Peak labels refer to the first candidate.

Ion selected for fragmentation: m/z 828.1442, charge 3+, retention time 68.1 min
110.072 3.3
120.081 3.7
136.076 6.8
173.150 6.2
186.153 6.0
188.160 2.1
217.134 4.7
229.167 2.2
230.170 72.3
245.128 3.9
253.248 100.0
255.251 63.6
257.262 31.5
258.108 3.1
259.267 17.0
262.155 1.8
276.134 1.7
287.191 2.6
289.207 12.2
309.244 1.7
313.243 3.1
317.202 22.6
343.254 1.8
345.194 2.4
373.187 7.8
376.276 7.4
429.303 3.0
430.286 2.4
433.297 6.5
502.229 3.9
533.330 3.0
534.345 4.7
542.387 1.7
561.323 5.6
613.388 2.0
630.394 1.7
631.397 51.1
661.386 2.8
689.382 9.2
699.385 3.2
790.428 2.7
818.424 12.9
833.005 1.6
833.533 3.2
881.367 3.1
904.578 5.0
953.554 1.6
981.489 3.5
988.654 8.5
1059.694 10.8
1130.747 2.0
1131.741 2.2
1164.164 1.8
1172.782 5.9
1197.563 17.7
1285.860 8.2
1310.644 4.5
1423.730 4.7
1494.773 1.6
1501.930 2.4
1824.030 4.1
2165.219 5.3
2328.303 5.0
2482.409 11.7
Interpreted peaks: 376.28 = y1 | 433.30 = y2 | 534.35 = y3 | 631.40 = y4 | 988.65 = y5 | 1059.69 = y6 | 1172.78 = y7 | 1285.86 = y8 | 1501.93 = y10 | 833.01 = y11²⁺ | 317.20 = b1 | 561.32 = b3 | 689.38 = b4 | 818.42 = b5 | 981.49 = b6 | 1197.56 = b8 | 1310.64 = b9 | 1423.73 = b10 | 1494.77 = b11 | 613.39 = y4-H2O | 289.21 = a1 | 533.33 = a3 | 661.39 = a4 | 790.43 = a5 | 2482.41 = precursor | 373.19 = int(PFQ) | 502.23 = int(PFQE) | 542.39 = int(LAK(tmt)) | 120.08 = F immonium | 136.08 = Y immonium | 230.17 = tag ion
Best match: (tmt)-SPFQEYTDLLAK(tmt)PTGK(tmt), very high, 99%
Modifications: a TMT 6/10/11-plex tag on the N-terminus, a TMT 6/10/11-plex tag on K12 and a TMT 6/10/11-plex tag on K16
Molecular formula: C106[13C]12H187N22[15N]3O32
Theoretical neutral mass: 2481.4088 Da
Mass error: +0.8 ppm
Explained intensity: 51%
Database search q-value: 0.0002
Precursor neutral mass: 2481.411 Da
Residues the ladder does not order: P2-F3, T7-D8

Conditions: Sampled organism(s): Lathyrus oleraceus subsp. oleraceus. The proteins underwent trypsin digestion. Instrument for these spectra: Q Exactive.